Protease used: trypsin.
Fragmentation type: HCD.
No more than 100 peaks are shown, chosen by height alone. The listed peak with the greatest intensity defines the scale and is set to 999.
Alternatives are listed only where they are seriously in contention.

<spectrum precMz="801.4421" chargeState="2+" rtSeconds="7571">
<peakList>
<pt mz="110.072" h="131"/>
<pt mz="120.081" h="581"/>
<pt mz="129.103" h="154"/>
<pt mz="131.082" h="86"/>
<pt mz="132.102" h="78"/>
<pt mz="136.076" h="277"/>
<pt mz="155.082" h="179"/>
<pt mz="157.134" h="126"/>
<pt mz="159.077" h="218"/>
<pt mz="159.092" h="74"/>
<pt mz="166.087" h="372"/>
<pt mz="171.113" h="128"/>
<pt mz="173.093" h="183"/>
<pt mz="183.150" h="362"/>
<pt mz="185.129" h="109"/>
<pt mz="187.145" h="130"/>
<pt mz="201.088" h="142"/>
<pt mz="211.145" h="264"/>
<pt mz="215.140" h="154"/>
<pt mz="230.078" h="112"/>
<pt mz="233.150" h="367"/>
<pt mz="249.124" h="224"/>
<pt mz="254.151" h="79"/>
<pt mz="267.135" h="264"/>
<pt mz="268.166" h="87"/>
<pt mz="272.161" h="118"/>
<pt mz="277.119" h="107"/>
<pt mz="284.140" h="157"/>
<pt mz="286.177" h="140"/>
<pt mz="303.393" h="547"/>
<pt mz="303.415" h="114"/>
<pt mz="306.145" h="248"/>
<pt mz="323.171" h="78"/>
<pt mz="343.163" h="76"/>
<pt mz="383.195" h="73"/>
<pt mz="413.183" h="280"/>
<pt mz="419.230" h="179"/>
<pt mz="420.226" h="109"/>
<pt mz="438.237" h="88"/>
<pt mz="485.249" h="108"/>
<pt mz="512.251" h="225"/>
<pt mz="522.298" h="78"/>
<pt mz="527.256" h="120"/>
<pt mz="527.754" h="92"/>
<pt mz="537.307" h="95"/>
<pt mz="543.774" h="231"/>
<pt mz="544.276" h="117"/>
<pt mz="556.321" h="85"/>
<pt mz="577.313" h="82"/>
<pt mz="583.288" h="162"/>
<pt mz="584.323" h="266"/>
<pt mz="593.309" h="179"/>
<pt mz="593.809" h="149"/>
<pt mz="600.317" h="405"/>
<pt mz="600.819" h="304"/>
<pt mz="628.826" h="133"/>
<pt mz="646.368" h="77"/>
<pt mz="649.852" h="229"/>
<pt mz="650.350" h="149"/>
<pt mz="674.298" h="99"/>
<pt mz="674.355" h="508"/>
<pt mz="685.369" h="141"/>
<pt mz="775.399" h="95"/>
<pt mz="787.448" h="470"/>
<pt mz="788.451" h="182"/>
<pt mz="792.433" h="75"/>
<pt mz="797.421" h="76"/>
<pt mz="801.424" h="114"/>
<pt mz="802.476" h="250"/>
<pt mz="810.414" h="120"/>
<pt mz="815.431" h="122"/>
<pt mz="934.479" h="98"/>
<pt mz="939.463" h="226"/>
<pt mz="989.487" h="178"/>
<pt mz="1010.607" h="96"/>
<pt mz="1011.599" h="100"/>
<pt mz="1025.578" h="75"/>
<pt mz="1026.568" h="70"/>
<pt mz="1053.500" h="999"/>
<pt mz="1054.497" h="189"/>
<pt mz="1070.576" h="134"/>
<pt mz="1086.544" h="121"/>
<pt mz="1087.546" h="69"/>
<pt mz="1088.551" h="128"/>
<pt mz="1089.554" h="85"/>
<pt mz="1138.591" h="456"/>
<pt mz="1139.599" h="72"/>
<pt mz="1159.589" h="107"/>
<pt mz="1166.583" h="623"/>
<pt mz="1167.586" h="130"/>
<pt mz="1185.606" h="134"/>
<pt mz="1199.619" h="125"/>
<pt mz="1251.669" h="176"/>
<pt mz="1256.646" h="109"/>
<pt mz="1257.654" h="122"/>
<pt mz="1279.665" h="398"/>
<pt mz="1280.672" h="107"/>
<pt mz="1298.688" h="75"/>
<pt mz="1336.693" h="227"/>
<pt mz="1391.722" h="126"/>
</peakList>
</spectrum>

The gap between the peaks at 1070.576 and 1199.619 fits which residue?
The gap comes to 129.043. The residue that fits is glutamate (E), residue mass 129.043.

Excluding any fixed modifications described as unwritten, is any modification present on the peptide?
None to report.

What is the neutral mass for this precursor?
1600.870 Da, found by subtracting 1.00728 from the m/z and multiplying the difference by 2.

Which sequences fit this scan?
IPGPSVVHPWEVATL
Chance of being right: 98%

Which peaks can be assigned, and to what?
* 110.072 = imm(H)
* 132.102 = y1
* 159.092 = imm(W)
* 183.150 = a2
* 211.145 = b2
* 215.140 = y2-H2O
* 233.150 = y2
* 254.151 = internal VAT-H2O
* 268.166 = b3
* 272.161 = internal VAT
* 286.177 = y3-H2O
* 413.183 = internal PWE
* 438.237 = internal PGPSV
* 512.251 = internal PWEV
* 537.307 = internal PGPSVV
* 583.288 = internal PWEVA
* 600.317 = b11++
* 600.819 = b11++ iso1
* 649.852 = b12++
* 650.350 = b12++ iso1
* 685.369 = b13++
* 787.448 = b8
* 788.451 = b8 iso1
* 792.433 = p-H2O++
* 797.421 = y7-H2O
* 815.431 = y7
* 934.479 = y8-H2O
* 1070.576 = b10
* 1199.619 = b11
* 1298.688 = b12
* 1391.722 = y13

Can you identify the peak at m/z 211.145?
At m/z 211.145 the ion is b2, which denotes the first 2 residues (IP), charge 1+.

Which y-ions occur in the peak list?
y1, y2, y7 and y13.